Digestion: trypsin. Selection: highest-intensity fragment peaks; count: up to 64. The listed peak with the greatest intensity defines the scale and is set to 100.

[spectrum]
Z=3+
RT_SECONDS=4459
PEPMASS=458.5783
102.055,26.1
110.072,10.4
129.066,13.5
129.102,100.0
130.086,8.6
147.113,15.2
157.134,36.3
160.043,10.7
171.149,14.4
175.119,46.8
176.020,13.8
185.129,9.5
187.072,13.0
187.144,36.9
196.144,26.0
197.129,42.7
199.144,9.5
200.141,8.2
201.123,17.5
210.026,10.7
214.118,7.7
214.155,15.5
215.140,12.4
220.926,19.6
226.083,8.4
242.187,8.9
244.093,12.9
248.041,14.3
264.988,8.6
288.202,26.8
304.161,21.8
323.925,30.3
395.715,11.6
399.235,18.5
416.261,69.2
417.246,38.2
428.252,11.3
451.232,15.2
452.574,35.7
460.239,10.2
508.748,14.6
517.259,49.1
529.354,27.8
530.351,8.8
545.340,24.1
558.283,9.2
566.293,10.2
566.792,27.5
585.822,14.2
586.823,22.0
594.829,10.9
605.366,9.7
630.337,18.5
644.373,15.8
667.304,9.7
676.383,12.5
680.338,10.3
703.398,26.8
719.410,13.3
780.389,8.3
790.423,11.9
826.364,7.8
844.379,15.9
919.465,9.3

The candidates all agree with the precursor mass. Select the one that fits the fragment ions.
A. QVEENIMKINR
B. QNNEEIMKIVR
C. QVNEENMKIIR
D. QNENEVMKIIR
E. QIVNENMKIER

E = QIVNENMKIER. Matched b and y ions by option: 3 for A, 1 for B, 2 for C, 2 for D and 11 for E.

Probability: 99%
Peak annotations: y8(2+) 517.259; y1 175.119; y3 417.246; precursor-H2O(3+) 452.574; y9(2+) 566.792; E immonium 102.055; y4 545.340; y2 304.161; y3-H2O 399.235; a2 214.155; y7-H2O(2+) 451.232; y8-NH3(2+) 508.748; y5 676.383; y6 790.423; y6(2+) 395.715; b6-H2O 680.338; b5-H2O 566.293; y7(2+) 460.239; y7 919.465; y9-NH3(2+) 558.283